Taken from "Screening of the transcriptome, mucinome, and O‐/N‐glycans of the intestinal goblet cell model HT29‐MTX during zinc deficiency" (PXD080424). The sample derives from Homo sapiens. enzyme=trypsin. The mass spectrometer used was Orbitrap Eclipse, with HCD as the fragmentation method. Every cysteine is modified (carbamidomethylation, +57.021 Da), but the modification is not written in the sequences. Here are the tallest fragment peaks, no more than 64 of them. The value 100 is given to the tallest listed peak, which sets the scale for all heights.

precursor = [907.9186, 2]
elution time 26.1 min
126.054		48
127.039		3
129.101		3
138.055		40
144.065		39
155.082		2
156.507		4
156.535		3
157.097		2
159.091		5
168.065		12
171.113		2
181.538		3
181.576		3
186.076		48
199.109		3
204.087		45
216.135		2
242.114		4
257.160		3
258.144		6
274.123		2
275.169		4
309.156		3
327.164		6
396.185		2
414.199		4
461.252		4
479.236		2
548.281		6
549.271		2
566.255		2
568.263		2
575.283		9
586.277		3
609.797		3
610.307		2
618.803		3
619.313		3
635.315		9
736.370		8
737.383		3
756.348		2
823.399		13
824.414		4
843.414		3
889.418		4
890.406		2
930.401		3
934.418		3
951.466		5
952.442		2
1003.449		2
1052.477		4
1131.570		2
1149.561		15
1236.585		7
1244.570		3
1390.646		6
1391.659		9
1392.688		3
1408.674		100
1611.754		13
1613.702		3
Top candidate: ATSPTQSTSSWQK and O-linked sugar of composition HexNAc2 (+406.159 Da), position not fixed by the fragments
Conf.: 90%
Interpreted peaks:
* 275.169 = y2
* 461.252 = y3
* 548.281 = y4
* 635.315 = y5
* 736.370 = y6
* 823.399 = y7
* 951.466 = y8
* 1149.561 = y10
* 575.283 = y10++
* 1236.585 = y11
* 618.803 = y11++
* 586.277 = b6
* 129.101 = y1-H2O
* 257.160 = y2-H2O
* 258.144 = y2-NH3
* 934.418 = y8-NH3
* 609.797 = y11-H2O++
* 155.082 = b2-H2O
* 242.114 = b3-H2O
* 568.263 = b6-H2O
* 756.348 = b8-H2O
* 930.401 = b10-H2O
* 1244.570 = b12-H2O
* 138.055 = ox HexNAc fragment
* 144.065 = ox HexNAc fragment
* 168.065 = ox HexNAc-2H2O
* 186.076 = ox HexNAc-H2O
* 204.087 = ox HexNAc
* 1408.674 = Y0
* 1611.754 = Y1
* 171.113 = int(PT-CO)
* 199.109 = int(PT)
* 414.199 = int(SPTQ)
* 159.091 = imm(W)